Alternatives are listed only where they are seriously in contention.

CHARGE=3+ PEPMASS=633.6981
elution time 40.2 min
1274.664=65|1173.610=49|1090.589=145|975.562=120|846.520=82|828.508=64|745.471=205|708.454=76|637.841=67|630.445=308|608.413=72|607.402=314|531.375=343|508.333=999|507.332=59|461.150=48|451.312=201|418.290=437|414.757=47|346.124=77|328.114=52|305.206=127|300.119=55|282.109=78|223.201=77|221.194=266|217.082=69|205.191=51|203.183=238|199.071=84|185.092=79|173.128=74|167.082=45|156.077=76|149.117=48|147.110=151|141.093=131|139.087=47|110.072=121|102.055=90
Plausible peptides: {"[iTRAQ8plex]-ILVDTEDTTVGK[iTRAQ8plex]": "99%"}
Modifications: an iTRAQ 8-plex tag on the N-terminus and an iTRAQ 8-plex tag on K12
Molecular formula: C69[13C]14H143N19[15N]2O28
Calculated monoisotopic mass: 1898.0822 Da
Bonds covered: 11 of 11
Taxon: Penaeus vannamei
Specificity: one end was not made by the enzyme
Fragment matches:
* 451.312 = y1
* 508.333 = y2
* 607.402 = y3
* 708.454 = y4
* 418.290 = b1
* 531.375 = b2
* 630.445 = b3
* 745.471 = b4
* 846.520 = b5
* 975.562 = b6
* 1090.589 = b7
* 828.508 = b5-18
* 1173.610 = b8-18
* 1274.664 = b9-18
* 199.071 = int. DT-18
* 217.082 = int. DT
* 328.114 = int. DTE-18
* 346.124 = int. DTE
* 461.150 = int. DTED
* 102.055 = imm E

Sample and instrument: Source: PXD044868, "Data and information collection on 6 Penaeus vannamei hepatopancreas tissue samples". Material from Penaeus vannamei was analysed. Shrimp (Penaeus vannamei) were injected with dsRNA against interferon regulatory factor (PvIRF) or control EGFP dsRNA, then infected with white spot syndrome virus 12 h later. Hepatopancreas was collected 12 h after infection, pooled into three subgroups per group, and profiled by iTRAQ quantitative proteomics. Sample conditions: material: hepatopancreas; treatment: white spot syndrome virus infection; time: 12 h post infection. Proteolysis: trypsin. Data acquired on Q Exactive HF.